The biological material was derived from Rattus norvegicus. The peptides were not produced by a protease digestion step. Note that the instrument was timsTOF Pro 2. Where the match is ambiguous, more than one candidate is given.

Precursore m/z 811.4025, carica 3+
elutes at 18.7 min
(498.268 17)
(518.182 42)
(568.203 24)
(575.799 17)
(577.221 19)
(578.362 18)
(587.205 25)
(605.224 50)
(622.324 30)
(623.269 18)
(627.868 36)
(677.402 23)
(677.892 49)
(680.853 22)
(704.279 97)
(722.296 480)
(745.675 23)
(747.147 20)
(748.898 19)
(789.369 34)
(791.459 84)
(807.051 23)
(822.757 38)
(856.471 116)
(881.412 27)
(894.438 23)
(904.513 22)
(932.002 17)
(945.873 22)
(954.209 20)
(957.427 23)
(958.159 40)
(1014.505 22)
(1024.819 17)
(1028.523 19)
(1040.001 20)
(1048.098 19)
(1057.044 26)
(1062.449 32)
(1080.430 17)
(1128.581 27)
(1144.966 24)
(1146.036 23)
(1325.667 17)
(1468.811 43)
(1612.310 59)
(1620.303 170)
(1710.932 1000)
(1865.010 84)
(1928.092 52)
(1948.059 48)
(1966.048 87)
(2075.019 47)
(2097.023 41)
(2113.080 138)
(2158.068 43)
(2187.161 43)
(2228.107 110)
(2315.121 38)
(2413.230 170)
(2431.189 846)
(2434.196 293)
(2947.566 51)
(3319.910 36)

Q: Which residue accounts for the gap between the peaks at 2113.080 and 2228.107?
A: A gap of 115.027 fits aspartate (D), residue mass 115.027.

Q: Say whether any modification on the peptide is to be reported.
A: Yes, report oxidation on M20.

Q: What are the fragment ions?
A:
  722.30 y7
  627.87 b12 2+
  677.40 b13 2+ +V
  1468.81 b14 +D
  791.46 b15 2+ +L
  1710.93 b16 +E
  1865.01 b18 +PG
  1966.05 b19 +T
  2113.08 b20 +M(ox)
  1057.04 b20 2+
  2228.11 b21 +D
  2315.12 b22 +S
  704.28 y7-H2O
  1948.06 b19-H2O
  518.18 int(PGTM(ox)D)
  605.22 int(PGTM(ox)DS)

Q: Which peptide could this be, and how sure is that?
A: AAGNKYVPRAILVDLEPGTM(ox)DSV
Reliability: good